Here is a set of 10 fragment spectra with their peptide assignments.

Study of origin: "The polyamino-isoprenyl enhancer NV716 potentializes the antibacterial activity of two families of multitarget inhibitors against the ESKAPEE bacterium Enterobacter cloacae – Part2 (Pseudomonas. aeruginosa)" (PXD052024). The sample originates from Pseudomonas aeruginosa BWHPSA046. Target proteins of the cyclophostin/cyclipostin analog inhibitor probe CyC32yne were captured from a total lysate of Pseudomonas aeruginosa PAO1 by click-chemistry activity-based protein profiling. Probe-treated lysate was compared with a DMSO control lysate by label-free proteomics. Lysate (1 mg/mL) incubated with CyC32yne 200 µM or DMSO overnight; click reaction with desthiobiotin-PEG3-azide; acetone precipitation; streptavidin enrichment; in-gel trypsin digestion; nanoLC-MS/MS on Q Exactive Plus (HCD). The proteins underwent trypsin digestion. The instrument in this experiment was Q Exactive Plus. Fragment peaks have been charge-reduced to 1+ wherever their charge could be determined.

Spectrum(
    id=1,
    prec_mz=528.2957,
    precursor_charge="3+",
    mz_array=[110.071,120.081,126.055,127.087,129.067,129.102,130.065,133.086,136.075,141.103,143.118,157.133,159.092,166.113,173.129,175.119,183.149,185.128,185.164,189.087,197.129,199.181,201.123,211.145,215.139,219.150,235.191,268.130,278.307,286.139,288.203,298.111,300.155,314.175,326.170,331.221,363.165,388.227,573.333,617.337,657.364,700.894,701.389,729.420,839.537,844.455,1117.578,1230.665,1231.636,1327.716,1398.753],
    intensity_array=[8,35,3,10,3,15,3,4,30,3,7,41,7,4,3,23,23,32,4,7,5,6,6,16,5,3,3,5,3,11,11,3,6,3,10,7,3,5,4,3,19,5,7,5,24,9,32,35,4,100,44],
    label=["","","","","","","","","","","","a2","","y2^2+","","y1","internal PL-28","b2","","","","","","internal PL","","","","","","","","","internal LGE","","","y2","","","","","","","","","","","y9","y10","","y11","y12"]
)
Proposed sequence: ALAPLGELLVC[Carbamidomethyl]DRR
Estimated confidence: good
Close rivals: none

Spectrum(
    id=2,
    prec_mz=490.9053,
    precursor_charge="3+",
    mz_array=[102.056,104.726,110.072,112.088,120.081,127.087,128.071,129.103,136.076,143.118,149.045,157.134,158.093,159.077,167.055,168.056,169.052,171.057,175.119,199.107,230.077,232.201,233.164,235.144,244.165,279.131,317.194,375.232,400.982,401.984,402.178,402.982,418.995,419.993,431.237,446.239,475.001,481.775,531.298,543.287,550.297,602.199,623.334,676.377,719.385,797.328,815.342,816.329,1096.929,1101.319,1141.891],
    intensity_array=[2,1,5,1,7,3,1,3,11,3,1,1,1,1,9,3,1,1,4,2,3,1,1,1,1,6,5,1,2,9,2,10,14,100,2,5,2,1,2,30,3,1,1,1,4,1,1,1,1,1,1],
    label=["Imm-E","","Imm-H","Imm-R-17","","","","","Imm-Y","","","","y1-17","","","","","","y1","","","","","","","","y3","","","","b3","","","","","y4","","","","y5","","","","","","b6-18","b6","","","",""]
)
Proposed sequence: TYHYYSLPEAAR
Estimated confidence: firm
Close rivals: none

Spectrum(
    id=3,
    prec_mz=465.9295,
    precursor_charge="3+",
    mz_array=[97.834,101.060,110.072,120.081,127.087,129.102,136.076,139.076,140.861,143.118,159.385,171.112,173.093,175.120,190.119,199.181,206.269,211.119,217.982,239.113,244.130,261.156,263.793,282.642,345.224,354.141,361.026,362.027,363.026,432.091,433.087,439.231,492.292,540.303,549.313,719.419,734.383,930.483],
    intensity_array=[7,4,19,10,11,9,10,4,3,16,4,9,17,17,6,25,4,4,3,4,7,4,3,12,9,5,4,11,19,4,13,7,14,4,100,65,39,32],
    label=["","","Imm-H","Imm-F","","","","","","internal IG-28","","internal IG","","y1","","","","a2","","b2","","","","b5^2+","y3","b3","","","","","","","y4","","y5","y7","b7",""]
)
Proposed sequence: HTDLPIGIGFGIR
Estimated confidence: firm
Close rivals: none

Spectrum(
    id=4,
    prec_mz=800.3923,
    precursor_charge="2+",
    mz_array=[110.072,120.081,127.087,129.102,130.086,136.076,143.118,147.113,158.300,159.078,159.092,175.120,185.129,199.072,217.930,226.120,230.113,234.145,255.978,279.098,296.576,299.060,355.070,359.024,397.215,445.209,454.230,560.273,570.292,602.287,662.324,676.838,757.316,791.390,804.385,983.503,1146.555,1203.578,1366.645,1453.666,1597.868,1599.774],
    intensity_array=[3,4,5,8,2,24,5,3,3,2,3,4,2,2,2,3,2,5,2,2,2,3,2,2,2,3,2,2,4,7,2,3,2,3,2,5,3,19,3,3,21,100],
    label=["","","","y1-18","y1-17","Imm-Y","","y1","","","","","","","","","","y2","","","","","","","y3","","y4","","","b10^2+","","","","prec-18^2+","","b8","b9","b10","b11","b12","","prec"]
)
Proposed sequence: [Gln->pyro-Glu]-QYERPLNVYGYSK
Estimated confidence: good
Close rivals: none

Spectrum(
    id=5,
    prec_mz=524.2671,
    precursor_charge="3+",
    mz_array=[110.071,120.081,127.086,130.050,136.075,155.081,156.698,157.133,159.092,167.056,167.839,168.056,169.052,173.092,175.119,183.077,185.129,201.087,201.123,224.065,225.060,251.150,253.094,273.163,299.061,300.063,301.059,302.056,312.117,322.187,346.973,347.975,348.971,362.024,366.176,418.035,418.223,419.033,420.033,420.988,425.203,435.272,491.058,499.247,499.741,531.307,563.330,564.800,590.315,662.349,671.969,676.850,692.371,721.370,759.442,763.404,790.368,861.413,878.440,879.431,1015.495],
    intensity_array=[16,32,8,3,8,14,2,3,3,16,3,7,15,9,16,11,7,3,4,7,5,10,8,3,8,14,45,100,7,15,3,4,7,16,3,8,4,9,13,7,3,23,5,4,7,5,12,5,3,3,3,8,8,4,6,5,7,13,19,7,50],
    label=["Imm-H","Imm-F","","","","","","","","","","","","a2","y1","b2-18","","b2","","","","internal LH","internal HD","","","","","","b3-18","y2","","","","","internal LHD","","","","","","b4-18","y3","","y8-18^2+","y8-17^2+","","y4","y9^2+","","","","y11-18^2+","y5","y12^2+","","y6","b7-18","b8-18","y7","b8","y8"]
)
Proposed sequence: EAELLHDAEQLFR
Estimated confidence: firm
Close rivals: none

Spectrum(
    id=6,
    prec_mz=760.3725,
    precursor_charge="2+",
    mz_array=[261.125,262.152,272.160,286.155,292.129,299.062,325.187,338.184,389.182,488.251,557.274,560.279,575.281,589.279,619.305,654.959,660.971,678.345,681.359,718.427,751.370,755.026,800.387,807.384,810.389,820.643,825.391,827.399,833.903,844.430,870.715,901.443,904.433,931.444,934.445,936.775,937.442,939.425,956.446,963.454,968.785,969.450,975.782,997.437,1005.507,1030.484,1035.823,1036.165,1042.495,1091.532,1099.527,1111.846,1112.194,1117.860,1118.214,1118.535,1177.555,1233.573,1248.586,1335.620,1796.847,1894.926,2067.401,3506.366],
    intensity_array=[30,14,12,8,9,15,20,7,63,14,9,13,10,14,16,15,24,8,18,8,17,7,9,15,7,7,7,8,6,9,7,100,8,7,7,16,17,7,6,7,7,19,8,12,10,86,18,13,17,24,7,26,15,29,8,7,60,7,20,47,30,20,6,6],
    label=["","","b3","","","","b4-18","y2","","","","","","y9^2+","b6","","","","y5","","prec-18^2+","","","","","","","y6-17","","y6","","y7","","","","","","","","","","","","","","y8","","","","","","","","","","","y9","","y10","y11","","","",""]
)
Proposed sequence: ALSAFEGYTELYR
Estimated confidence: firm
Close rivals: none

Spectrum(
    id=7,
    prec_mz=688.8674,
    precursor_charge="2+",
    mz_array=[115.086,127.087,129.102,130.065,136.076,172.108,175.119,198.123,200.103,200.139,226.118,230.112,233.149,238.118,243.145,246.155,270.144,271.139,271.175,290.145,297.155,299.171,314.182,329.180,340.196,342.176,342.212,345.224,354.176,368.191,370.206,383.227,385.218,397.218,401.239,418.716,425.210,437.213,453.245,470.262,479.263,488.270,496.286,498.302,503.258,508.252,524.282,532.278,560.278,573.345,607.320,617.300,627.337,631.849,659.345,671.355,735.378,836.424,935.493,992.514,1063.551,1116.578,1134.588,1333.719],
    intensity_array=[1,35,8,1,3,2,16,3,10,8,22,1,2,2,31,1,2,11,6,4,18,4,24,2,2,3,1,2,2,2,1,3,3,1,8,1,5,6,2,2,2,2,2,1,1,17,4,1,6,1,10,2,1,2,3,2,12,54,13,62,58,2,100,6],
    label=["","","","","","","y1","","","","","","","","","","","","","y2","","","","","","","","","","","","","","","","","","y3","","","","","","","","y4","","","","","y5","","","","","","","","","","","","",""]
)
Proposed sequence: [Acetyl]-SRQSVAVVAFDR
Estimated confidence: good
Close rivals: none

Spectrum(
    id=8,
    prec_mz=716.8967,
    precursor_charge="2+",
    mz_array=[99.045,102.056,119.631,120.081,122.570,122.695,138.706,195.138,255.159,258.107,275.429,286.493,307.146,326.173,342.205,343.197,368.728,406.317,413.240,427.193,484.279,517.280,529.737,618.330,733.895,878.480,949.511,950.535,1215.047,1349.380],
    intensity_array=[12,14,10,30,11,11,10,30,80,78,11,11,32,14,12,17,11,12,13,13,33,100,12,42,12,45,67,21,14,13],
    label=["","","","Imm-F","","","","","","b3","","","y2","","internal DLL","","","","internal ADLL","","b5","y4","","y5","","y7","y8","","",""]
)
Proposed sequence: AADLLAFLTPIC[Carbamidomethyl]K
Estimated confidence: firm
Close rivals: none

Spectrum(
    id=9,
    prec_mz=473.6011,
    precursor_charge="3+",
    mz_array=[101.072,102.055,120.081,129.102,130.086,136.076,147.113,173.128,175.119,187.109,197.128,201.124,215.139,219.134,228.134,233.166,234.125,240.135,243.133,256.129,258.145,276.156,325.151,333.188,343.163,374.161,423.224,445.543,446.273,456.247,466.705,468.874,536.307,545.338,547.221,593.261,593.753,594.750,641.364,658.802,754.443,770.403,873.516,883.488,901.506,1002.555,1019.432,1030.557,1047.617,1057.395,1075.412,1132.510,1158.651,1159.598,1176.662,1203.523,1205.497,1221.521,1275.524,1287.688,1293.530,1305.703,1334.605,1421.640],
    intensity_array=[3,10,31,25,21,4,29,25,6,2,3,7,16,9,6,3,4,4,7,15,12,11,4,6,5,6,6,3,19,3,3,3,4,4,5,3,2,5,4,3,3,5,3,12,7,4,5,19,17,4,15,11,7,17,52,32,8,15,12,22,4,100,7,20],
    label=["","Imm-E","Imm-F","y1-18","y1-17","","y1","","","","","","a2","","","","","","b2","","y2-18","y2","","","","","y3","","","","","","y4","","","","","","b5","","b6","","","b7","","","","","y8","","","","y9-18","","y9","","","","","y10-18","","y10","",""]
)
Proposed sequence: IEELRLELFEK
Estimated confidence: firm
Close rivals: none

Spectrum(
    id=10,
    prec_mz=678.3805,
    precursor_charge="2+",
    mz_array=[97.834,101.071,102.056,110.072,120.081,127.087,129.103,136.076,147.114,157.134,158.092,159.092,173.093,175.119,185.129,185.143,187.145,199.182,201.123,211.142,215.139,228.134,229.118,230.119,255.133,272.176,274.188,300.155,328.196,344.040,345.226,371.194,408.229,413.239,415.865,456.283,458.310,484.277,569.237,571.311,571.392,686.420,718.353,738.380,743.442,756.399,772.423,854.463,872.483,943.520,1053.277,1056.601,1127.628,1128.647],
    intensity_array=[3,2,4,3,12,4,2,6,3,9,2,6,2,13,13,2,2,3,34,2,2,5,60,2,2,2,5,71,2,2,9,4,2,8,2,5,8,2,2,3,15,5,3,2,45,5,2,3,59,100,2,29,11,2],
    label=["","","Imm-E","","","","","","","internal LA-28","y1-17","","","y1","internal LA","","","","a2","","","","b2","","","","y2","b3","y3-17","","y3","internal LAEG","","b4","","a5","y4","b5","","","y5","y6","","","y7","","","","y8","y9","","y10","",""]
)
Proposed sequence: DLALAEGDLLAVR
Estimated confidence: firm
Close rivals: none